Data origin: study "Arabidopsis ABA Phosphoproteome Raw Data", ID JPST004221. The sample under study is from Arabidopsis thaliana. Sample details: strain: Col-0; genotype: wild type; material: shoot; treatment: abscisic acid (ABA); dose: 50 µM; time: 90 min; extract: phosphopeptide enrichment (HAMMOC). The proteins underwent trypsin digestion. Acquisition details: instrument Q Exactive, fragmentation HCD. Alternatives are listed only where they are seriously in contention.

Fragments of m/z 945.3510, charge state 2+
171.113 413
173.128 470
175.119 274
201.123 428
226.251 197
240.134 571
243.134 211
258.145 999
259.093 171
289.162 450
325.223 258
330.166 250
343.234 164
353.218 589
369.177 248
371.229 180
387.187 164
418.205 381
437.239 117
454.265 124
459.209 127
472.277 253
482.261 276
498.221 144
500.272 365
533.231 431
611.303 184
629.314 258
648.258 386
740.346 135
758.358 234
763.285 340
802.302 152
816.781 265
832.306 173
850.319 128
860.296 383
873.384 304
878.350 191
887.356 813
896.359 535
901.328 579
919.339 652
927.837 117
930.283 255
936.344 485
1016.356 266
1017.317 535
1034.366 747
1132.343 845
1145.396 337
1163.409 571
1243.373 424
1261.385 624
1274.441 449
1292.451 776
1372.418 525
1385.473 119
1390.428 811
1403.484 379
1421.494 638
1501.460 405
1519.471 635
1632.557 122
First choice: GLSLEEEDSS(ph)DDDENR
Confidence in the match: very likely, 90%
Competing matches: GLSLEEEDS(ph)SDDDENR (long shot, 10%)
Modifications: phosphorylation on S10
Precursor error: +1.4 ppm
Share of listed intensity explained: 80%
Bonds covered: 14 of 15
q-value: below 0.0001
Observed mass: 1888.687 Da
Peak identities for the first candidate:
ion	m/z
b_2	171.113
int(LS-CO)	173.128
y_1	175.119
int(LS)	201.123
b_3-H2O	240.134
int(LE)	243.134
b_3	258.145
int(EE)	259.093
y_2	289.162
int(SLE)	330.166
a_4	343.234
b_4-H2O	353.218
b_4	371.229
y_3	418.205
int(SLEE)	459.209
a_5	472.277
b_5-H2O	482.261
b_5	500.272
y_4	533.231
b_6-H2O	611.303
b_6	629.314
y_5	648.258
b_7-H2O	740.346
b_7	758.358
y_6	763.285
y_13²⁺	816.781
y_7-H3PO4	832.306
y_14²⁺	860.296
b_8	873.384
precursor-H3PO4²⁺	896.359
y_8-H3PO4	919.339
y_7	930.283
precursor-H2O²⁺	936.344
y_8	1017.317
y_9-H3PO4	1034.366
y_9	1132.343
y_10-H3PO4	1163.409
y_10-H2O	1243.373
y_10	1261.385
y_11-H3PO4	1292.451
y_11-H2O	1372.418
y_11	1390.428
y_12-H3PO4	1421.494
y_12-H2O	1501.460
y_12	1519.471
y_13	1632.557